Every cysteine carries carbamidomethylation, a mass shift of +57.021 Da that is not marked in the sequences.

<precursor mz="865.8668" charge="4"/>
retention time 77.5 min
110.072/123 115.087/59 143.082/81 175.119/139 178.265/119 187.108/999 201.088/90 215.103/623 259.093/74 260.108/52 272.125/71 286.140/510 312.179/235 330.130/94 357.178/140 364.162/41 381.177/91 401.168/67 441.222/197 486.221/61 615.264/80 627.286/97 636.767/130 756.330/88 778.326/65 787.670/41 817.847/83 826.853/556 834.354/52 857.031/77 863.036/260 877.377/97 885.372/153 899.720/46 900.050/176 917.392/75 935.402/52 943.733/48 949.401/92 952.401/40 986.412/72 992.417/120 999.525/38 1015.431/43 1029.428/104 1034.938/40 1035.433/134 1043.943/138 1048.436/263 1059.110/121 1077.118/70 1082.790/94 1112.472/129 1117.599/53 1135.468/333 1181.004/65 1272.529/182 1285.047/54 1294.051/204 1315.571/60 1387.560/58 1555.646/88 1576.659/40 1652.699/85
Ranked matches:
1. DVAAEEMQPEHHGFETPPADHSYEEADEHR (firm)
Modified residues: none
Molecular formula: C146H206N42O55S
Calculated mass: 3459.4334 Da
Error: +1.3 ppm
Intensity explained: 87%
Backbone bonds with an ion: 23 of 29
Protein match: Hypothetical conserved protein (RHE_CH03343, Q2K4Y0)
Position in protein: 190-219
Protein's organism: Rhizobium etli
Residues the ladder does not order: D1-V2, M7-Q8, P9-E10, F14-E15, P18-A19, A26-D27
Interpreted peaks:
- 110.07: imm(H)
- 115.09: AA-CO internal
- 143.08: AA internal
- 175.12: y1
- 187.11: a2
- 201.09: AE internal
- 215.10: b2
- 259.09: EE internal
- 260.11: MQ internal
- 272.13: AAE internal
- 286.14: b3
- 312.18: y2
- 330.13: AEE internal
- 357.18: b4
- 364.16: PEH internal
- 381.18: PPAD internal
- 401.17: AAEE internal
- 441.22: y3
- 486.22: b5
- 615.26: b6
- 627.29: y5
- 636.77: y10²⁺
- 756.33: y6
- 778.33: y13²⁺
- 787.67: y20³⁺
- 817.85: y14-H2O²⁺
- 826.85: y14²⁺
- 863.04: y22³⁺
- 877.38: y15²⁺
- 885.37: y7
- 949.40: y24³⁺
- 992.42: y25³⁺
- 1015.43: y17²⁺
- 1034.94: y18-H2O²⁺
- 1035.43: y26³⁺
- 1043.94: y18²⁺
- 1048.44: y8
- 1059.11: y27³⁺
- 1082.79: y28³⁺
- 1112.47: y19²⁺
- 1135.47: y9
- 1181.00: y20²⁺
- 1272.53: y10
- 1285.05: y22-H2O²⁺
- 1294.05: y22²⁺
- 1387.56: y11
- 1555.65: y13
- 1652.70: y14

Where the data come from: Material from Rhizobium etli CFN 42 was analysed. Sample conditions: strain: CFN42; material: free-living cells; setting: free-living culture; time: 6 h growth; medium: minimal medium with ammonium chloride and succinate. Peptides were produced with trypsin as the protease. The instrument was LTQ, and the fragmentation method was HCD.